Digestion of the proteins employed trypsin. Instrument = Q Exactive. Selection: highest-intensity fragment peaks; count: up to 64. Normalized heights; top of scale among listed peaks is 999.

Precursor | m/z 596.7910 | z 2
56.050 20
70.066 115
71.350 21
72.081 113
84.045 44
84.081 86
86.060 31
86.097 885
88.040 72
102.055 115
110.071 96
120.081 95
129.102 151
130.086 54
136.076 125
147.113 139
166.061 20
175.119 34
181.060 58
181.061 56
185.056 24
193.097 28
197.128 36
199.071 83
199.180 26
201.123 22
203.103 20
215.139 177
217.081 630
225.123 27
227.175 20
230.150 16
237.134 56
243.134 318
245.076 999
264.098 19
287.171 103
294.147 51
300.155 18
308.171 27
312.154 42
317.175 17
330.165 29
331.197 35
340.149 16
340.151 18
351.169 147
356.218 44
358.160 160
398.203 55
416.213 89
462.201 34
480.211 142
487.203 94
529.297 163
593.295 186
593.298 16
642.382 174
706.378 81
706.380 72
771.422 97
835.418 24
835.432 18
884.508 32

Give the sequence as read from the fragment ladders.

Neutral precursor mass: 1191.567 Da, from m/z 596.7910 at charge 2+.

y series from the C-terminal end, starting value H2O + H+ (19.018):
y1 147.113: +128.095 = K
y2 294.147: +147.034 = M(+15.99)
y3 351.169: +57.022 = G
y4 480.211: +129.042 = E
y5 593.295: +113.084 = L/I
y6 706.380: +113.085 = L/I
y7 835.418: +129.038 = E
Remainder from the last y ion to MH+: 357.16 = a gap of unknown composition

From a start of one proton (1.007), the b ions read from the N-terminal end:
b2 245.076: +244.069 = perhaps D + E, or M(+15.99) + P (order unknown)
b3 358.160: +113.084 = L/I
b4 487.203: +129.043 = E

The steps fix {244.069}LELLEGM(ox)K, where a mass stands for residues that they leave open. L is written for L/I.

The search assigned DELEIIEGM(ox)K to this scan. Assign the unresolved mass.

- DE: calculated 244.070, observed 244.069
Peptide mass: 1191.569 Da (calculated).

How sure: 0.99
Peaks accounted for: b2 245.076; imm. L/I 86.097; a2 217.081; internal EL 243.134; y5 593.295; internal EL-28 215.139; y6-64 642.382; y5-64 529.297; b3 358.160; y1-18 129.102; y3 351.169; y4 480.211; y1 147.113; imm. E 102.055; y3-64 287.171; y7-64 771.422; b4 487.203; y4-64 416.213; imm. K-17 84.081; y6 706.380; a1 88.040; y1-17 130.086; y2 294.147; imm. E-18 84.045; internal LEI 356.218; y4-18 462.201; y8-64 884.508; a3 330.165; internal EL-18 225.123; internal II-28 199.180; y7 835.418; internal II 227.175; b3-18 340.151; internal IEG 300.155; y2-64 230.150